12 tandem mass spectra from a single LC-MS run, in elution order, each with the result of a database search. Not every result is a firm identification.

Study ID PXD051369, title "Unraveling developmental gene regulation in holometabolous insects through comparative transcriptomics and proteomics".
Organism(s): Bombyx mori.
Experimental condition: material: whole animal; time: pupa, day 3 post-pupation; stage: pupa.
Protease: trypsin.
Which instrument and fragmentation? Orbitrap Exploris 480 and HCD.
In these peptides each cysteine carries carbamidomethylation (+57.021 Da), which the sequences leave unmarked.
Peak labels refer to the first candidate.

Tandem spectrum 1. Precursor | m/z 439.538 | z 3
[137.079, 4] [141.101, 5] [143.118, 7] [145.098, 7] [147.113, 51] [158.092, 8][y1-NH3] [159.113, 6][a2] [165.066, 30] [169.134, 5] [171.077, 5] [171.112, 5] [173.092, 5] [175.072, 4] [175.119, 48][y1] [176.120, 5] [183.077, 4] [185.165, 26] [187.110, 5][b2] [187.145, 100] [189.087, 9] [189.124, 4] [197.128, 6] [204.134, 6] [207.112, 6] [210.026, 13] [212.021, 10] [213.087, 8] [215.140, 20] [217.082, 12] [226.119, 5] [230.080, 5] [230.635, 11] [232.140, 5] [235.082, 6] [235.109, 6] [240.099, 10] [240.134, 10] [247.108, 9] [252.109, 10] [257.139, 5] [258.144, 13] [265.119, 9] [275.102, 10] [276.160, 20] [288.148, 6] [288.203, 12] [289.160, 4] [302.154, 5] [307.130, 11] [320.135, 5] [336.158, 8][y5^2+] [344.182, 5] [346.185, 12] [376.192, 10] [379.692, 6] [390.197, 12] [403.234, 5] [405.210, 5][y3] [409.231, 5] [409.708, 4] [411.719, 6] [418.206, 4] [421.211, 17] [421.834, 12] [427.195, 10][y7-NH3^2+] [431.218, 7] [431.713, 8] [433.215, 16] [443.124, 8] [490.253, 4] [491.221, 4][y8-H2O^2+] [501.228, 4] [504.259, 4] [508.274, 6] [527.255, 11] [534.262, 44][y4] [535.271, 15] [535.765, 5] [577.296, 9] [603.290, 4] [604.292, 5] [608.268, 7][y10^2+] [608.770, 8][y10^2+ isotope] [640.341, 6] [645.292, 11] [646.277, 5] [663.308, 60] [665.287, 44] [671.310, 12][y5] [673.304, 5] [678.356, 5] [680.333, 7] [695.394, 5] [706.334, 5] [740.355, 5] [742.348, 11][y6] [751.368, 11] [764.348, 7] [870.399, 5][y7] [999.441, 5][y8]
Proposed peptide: VSEEQAHEETR at M+2 [secure, 99%]
Modified residues: none
Molecular formula: C52H83N17O23
Intensity explained: 17%
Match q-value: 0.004

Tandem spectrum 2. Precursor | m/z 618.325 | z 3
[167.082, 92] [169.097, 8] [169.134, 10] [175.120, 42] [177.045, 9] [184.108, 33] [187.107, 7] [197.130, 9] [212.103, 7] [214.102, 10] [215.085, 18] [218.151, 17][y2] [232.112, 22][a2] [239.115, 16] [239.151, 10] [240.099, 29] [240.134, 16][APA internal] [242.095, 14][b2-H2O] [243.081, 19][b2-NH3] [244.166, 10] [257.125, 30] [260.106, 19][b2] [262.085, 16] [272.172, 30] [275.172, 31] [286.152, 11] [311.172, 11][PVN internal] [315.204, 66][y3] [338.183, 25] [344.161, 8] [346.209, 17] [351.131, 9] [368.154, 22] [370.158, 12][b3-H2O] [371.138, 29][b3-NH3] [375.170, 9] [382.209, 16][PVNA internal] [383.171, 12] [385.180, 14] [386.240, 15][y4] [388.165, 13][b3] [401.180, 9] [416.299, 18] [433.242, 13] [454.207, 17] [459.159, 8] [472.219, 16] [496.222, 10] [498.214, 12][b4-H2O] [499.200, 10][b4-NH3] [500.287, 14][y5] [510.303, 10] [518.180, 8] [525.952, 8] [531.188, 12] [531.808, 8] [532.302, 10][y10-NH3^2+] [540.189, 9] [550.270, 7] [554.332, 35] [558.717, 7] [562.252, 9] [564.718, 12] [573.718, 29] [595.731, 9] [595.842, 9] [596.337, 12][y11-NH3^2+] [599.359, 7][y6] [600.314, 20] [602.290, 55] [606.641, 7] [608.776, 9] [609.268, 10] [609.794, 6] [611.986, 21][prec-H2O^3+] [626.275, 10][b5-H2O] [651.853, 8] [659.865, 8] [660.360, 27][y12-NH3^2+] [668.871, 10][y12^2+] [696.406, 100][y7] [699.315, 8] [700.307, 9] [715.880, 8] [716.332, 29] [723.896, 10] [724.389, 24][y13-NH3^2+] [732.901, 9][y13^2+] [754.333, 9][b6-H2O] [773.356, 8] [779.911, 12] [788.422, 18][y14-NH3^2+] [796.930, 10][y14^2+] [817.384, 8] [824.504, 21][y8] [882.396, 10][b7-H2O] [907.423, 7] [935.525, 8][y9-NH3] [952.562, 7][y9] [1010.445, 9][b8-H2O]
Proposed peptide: QMQQQQQQKPVNAPAK at M+1 [secure, 99%]
Modified residues: none
Molecular formula: C77H130N26O25S
Intensity explained: 38%
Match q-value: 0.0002

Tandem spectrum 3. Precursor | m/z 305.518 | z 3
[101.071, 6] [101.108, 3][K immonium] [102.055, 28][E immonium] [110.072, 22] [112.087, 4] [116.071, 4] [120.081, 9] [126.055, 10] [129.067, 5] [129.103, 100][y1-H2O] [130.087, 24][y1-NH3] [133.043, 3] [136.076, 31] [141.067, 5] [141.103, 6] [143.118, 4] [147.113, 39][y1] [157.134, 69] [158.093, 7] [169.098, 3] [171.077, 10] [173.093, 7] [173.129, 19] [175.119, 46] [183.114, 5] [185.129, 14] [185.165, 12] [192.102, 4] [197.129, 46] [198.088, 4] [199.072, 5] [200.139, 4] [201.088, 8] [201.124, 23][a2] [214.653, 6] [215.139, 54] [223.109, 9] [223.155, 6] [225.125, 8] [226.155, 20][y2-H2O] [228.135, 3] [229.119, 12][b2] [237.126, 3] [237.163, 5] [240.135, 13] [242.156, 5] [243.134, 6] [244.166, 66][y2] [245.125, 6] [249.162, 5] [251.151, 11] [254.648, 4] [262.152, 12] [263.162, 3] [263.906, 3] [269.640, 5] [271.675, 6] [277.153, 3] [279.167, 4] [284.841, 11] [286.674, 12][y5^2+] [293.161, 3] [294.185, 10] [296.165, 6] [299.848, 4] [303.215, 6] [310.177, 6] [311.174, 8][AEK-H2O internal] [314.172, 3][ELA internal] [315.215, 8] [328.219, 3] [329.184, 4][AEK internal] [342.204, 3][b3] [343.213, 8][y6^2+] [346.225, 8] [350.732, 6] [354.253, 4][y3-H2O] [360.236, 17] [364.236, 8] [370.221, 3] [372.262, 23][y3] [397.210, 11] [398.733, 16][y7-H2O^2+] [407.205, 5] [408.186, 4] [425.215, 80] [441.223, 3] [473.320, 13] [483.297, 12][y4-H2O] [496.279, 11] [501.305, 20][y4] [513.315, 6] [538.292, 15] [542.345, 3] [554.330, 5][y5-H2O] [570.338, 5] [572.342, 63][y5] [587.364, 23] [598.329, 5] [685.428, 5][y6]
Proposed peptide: VELAEKPK at M+1 [secure, 99%]
Modified residues: none
Molecular formula: C41H72N10O13
Intensity explained: 38%
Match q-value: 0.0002
Protein's organism: Bombyx mori

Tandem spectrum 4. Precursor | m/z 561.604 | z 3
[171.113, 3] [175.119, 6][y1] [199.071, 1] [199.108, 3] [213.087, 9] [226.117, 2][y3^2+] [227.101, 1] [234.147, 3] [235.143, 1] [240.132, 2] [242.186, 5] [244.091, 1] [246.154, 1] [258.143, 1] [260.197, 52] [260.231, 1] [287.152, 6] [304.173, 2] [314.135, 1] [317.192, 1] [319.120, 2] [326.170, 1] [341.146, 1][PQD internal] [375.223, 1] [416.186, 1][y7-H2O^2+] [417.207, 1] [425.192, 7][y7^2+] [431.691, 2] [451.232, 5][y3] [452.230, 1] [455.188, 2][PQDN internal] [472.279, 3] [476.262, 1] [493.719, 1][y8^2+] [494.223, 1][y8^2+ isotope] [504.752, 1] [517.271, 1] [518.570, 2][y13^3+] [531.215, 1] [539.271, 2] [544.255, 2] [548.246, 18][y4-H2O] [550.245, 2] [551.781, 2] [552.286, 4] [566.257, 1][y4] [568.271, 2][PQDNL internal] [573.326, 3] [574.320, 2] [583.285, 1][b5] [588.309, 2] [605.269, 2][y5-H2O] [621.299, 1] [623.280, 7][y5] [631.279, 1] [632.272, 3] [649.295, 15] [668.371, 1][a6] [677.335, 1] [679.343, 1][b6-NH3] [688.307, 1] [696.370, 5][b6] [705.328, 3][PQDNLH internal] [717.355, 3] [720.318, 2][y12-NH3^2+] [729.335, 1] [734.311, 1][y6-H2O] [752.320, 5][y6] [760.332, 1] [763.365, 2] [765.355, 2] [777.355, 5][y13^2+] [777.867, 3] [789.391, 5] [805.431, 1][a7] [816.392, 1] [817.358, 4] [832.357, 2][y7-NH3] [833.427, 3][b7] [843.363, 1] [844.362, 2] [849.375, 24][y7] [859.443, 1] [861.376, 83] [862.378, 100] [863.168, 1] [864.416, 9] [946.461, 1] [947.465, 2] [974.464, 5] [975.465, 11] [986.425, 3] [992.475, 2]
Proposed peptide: KPQDNLHPEGDFER at M+1 [secure, 99%]
Modified residues: none
Molecular formula: C72H108N22O25
Intensity explained: 22%
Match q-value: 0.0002

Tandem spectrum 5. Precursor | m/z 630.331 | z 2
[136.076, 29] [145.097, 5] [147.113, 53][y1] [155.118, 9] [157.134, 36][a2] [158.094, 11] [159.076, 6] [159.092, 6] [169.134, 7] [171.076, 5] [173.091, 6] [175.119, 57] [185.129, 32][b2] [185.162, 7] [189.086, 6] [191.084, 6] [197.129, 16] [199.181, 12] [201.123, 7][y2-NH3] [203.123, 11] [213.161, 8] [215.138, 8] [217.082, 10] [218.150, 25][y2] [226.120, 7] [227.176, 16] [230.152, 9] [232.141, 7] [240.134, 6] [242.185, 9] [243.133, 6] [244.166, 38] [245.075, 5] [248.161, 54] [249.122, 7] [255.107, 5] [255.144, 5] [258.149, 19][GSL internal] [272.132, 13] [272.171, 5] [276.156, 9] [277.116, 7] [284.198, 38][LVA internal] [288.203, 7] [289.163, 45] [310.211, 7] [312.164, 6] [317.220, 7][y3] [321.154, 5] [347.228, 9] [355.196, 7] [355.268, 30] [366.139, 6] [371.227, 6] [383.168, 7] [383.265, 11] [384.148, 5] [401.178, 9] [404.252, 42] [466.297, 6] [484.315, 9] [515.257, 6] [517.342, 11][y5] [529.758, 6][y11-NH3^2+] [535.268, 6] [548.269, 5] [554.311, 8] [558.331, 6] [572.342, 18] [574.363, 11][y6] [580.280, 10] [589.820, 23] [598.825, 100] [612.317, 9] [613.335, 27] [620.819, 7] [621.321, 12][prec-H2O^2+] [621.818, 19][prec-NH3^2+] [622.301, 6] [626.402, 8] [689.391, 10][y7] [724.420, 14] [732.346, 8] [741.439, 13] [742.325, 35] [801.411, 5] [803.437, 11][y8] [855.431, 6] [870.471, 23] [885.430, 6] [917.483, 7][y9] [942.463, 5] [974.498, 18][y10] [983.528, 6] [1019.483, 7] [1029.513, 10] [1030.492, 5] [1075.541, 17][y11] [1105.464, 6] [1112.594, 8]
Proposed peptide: LATGNNN(+0.98)GSLVAK [probable, 95%]
Modified residues: deamidation on N7
Molecular formula: C52H90N16O20
Intensity explained: 24%
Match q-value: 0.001

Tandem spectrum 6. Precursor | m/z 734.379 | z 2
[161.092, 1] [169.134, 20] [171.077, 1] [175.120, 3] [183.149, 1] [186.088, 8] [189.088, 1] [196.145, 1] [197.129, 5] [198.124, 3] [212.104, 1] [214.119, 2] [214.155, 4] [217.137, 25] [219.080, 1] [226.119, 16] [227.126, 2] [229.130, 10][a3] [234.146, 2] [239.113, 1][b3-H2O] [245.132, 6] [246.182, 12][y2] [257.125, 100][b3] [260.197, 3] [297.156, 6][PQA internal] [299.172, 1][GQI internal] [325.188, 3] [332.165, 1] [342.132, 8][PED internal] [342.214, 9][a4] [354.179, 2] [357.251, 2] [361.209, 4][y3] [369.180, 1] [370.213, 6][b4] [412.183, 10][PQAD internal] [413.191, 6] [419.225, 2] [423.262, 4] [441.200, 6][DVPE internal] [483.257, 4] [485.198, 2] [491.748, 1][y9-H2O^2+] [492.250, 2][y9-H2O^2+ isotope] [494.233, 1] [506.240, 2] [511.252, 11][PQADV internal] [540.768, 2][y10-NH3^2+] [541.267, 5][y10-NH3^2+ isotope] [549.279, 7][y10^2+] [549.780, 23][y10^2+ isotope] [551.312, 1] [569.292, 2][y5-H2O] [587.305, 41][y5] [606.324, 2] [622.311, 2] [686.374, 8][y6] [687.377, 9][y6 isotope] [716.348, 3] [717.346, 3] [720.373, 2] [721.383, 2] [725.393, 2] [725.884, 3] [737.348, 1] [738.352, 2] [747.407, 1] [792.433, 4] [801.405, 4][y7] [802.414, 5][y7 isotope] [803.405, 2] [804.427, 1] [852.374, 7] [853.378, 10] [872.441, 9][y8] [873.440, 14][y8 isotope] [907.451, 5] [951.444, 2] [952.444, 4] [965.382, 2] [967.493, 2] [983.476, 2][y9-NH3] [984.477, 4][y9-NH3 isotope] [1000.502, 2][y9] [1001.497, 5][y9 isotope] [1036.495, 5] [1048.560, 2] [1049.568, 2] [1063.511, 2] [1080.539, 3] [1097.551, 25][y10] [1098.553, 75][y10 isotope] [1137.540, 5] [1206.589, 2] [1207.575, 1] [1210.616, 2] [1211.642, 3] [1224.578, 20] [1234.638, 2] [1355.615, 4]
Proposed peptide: AGQIPQADVPEDVK at M+1 [secure, 99%]
Modified residues: none
Molecular formula: C63H103N17O23
Intensity explained: 63%
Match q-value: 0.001
Protein's organism: Bombyx mori

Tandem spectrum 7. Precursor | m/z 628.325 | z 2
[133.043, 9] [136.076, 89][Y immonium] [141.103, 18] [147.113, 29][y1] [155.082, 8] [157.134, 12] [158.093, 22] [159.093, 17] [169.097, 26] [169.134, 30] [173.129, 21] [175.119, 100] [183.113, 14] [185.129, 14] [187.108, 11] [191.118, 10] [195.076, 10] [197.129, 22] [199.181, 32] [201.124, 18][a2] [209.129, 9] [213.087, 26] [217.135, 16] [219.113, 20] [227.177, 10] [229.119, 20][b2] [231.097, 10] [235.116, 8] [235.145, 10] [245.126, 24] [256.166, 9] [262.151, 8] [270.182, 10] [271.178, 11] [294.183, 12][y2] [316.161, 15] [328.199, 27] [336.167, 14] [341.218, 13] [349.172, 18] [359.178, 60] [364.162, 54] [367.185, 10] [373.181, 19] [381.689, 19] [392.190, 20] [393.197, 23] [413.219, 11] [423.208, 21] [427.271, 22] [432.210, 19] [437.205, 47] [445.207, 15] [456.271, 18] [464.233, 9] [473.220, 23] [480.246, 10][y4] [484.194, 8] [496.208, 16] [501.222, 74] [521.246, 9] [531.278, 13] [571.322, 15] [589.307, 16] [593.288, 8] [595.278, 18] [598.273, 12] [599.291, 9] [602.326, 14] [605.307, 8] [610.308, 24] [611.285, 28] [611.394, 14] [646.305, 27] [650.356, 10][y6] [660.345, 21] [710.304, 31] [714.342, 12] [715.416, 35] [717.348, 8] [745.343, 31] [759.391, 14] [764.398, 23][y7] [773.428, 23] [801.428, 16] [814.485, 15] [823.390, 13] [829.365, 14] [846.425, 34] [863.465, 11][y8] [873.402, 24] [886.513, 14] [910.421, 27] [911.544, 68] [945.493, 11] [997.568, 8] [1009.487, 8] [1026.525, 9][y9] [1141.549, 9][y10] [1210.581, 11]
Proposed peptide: IDYVNGLGEFK at M+1 [probable, 90%]
Modified residues: none
Molecular formula: C58H87N13O18
Intensity explained: 12%
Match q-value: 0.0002

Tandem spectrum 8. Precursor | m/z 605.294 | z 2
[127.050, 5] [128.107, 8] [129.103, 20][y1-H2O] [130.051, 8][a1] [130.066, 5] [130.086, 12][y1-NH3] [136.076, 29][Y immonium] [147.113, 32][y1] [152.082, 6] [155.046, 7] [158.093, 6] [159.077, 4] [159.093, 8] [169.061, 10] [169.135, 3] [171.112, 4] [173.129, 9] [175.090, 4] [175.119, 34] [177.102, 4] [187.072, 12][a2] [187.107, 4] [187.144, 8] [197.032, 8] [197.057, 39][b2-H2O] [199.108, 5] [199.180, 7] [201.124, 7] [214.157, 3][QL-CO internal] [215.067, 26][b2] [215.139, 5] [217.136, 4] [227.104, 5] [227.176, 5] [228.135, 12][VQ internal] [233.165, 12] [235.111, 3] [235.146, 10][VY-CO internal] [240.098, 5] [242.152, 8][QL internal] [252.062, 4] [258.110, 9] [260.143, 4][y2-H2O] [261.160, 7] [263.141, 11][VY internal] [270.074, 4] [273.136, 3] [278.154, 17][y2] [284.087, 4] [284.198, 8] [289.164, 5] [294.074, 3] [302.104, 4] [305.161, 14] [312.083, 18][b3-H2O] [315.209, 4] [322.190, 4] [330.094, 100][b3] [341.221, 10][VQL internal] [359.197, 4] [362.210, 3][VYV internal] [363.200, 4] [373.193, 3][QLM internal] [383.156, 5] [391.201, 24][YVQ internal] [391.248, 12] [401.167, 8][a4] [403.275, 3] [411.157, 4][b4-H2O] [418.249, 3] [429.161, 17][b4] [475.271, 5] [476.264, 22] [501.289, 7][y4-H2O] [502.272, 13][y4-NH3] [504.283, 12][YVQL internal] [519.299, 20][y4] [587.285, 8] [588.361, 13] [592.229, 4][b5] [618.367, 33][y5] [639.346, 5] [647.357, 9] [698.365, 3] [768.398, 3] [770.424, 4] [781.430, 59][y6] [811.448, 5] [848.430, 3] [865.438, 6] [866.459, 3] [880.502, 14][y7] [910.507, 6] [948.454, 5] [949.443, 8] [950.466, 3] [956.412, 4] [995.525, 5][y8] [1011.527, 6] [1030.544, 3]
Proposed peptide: (+42.01)-DGDVYVQLMK [probable, 85%]; something else [outside chance, 15%]
Modified residues: acetylation on the N-terminus
Molecular formula: C53H84N12O18S
Intensity explained: 58%
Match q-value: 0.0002

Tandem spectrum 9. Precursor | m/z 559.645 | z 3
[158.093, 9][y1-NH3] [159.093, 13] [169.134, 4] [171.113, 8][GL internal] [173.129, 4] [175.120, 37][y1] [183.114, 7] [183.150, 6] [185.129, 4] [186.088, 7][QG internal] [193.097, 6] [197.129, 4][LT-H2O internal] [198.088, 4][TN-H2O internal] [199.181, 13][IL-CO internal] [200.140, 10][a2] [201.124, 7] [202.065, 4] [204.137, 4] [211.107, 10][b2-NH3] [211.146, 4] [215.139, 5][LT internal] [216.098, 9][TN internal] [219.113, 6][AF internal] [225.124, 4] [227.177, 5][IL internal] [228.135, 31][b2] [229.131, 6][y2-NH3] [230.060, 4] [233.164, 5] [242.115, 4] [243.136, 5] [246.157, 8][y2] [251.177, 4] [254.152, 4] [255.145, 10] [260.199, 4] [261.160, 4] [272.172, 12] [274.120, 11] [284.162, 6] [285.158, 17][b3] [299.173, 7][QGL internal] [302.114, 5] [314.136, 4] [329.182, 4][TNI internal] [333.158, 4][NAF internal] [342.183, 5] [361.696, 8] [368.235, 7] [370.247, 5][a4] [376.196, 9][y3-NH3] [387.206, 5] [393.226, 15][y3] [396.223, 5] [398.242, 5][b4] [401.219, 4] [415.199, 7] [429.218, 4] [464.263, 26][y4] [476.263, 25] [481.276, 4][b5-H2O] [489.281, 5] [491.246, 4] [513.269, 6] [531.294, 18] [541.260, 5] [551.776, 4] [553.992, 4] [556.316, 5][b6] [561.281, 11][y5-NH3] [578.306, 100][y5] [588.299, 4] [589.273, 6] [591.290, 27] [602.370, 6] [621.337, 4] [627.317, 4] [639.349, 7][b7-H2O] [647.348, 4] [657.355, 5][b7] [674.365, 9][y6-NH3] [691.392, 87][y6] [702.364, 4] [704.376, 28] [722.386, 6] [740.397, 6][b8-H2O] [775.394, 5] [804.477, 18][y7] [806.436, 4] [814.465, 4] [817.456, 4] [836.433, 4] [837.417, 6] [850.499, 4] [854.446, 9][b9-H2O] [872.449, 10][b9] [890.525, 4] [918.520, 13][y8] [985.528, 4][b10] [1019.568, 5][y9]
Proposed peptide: VQGLTGTTNILNAFAR at M+1 [secure, 99%]
Modified residues: none
Molecular formula: C73H122N22O23
Intensity explained: 59%
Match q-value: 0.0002

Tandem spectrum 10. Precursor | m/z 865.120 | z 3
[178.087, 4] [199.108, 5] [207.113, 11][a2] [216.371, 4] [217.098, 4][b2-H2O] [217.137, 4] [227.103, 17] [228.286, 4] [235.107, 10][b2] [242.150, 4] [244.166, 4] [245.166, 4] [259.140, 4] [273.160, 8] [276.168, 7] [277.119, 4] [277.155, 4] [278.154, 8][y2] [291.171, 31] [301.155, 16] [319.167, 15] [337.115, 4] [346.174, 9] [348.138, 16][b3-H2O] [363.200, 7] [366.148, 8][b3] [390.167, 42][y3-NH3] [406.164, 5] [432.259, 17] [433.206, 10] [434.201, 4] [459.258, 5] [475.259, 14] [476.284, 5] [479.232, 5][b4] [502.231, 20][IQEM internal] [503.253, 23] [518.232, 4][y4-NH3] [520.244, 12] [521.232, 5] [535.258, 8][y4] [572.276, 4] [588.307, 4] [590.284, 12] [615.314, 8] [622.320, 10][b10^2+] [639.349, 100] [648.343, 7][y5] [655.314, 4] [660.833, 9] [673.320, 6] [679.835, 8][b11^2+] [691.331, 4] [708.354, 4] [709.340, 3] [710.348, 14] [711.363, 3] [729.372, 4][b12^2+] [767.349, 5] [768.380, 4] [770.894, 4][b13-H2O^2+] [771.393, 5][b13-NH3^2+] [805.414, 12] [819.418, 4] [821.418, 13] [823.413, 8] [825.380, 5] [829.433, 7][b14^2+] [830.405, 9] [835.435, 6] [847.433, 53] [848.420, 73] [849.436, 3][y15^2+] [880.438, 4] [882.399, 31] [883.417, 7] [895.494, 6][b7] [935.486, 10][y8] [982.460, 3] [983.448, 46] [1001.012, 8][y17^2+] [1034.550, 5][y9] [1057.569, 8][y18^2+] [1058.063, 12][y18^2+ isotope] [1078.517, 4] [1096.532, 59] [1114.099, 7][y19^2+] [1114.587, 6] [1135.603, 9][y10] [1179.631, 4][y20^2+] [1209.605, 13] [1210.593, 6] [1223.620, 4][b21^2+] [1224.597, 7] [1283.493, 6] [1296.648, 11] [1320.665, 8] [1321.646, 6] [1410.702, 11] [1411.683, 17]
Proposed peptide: FSMLIFRPHNDVTVSTVIQEMK at M+1 [secure, 99%]
Modified residues: none
Molecular formula: C116H186N30O33S2
Intensity explained: 23%
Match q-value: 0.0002
Protein's organism: Bombyx mori

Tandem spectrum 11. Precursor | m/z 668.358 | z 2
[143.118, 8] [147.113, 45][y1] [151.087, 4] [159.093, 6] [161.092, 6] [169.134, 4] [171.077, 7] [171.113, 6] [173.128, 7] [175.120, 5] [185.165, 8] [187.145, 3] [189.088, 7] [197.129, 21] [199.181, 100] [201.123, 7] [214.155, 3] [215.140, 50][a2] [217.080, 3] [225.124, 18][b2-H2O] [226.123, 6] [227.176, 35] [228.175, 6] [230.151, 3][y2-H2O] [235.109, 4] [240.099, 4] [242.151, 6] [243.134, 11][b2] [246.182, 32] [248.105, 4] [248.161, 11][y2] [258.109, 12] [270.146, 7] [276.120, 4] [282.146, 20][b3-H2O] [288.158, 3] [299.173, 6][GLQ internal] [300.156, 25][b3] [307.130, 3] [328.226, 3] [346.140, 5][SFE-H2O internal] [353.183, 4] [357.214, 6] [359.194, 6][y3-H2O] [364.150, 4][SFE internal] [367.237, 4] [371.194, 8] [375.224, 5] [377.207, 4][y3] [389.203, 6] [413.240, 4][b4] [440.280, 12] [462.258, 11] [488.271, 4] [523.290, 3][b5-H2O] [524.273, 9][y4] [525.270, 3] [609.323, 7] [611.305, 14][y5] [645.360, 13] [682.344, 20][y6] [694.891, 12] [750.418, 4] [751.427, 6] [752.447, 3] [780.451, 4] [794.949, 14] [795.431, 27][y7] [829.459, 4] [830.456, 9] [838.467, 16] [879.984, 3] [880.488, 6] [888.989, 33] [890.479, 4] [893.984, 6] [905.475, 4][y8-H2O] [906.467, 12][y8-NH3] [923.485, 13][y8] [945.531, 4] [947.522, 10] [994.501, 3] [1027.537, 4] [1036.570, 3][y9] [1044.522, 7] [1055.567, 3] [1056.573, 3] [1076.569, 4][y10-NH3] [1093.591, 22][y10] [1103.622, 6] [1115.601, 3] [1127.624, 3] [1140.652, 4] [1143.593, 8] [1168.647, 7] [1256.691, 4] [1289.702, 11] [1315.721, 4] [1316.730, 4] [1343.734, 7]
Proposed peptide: (+42.01)-SLGLQLASFETK [favoured, 80%]; something else [outside chance, 20%]

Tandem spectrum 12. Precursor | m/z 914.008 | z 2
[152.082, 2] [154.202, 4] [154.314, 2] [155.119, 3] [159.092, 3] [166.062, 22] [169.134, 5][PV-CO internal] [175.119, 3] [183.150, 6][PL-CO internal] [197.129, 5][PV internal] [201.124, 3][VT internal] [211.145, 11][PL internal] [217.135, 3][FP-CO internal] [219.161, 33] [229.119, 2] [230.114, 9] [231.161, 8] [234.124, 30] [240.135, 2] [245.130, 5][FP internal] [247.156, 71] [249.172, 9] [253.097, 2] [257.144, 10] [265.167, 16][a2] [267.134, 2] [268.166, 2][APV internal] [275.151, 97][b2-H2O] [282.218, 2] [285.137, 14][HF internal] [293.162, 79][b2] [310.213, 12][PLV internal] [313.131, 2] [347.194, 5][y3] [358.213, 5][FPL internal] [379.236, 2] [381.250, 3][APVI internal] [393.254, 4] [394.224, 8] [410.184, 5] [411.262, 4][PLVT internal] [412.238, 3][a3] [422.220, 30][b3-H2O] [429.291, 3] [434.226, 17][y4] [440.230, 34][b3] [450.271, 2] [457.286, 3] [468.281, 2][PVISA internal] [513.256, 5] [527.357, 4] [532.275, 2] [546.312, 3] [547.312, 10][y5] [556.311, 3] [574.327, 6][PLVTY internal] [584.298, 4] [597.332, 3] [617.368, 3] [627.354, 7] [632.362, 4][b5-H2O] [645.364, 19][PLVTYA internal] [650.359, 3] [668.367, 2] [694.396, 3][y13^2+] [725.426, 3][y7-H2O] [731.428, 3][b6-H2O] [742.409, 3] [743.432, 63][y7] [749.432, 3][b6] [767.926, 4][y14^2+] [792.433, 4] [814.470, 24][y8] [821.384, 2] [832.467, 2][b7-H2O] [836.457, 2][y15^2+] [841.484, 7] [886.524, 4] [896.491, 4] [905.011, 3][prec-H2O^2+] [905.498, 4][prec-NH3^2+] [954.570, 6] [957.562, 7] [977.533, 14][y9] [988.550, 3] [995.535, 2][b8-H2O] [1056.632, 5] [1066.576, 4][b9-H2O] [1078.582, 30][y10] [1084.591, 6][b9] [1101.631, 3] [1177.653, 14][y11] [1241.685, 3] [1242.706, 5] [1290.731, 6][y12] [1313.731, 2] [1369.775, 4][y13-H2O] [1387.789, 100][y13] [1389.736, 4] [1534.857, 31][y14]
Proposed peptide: (+42.01)-IHFPLVTYAPVISAEK [favoured, 70%]; something else [outside chance, 30%]